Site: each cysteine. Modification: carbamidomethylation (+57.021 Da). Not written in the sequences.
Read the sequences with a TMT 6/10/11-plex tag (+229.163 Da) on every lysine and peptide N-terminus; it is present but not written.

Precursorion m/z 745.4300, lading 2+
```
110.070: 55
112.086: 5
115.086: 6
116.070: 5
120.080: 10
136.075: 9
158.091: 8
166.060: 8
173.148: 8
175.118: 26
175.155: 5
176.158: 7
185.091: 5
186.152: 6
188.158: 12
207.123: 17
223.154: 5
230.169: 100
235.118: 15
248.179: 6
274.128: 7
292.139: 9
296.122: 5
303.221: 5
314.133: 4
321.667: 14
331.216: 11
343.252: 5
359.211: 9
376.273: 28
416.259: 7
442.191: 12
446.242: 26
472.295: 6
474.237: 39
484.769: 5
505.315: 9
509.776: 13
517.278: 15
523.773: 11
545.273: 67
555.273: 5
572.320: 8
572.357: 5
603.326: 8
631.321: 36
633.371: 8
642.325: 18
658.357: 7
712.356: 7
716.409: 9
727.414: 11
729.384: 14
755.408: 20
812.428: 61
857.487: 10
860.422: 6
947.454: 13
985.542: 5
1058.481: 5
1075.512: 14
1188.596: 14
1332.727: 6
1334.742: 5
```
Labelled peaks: y_1 +K at 376.27; y_2 +E at 505.32; y_3 +Q at 633.37; b_1 +T at 331.22; b_2 +D at 446.24; b_3 +A at 517.28; b_4 +N at 631.32; b_6 +IL at 857.49; b_7 +Q at 985.54; a_1 at 303.22; a_4 at 603.33; tag ion at 230.17
Peptide call: TDANILQEK, 0.99
PTMs: only the fixed ones; Error: -6.6 ppm; Intensity explained: 28%; Cleavages seen: 7 of 8; Precursor neutral mass: 1488.845 Da; Order not fixed by the main ion series: none

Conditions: They suggest casein labelled with tandem mass tags (TMT) and measured in four runs, possibly as a method or standard test. Digest: trypsin. The method of fragmentation was HCD.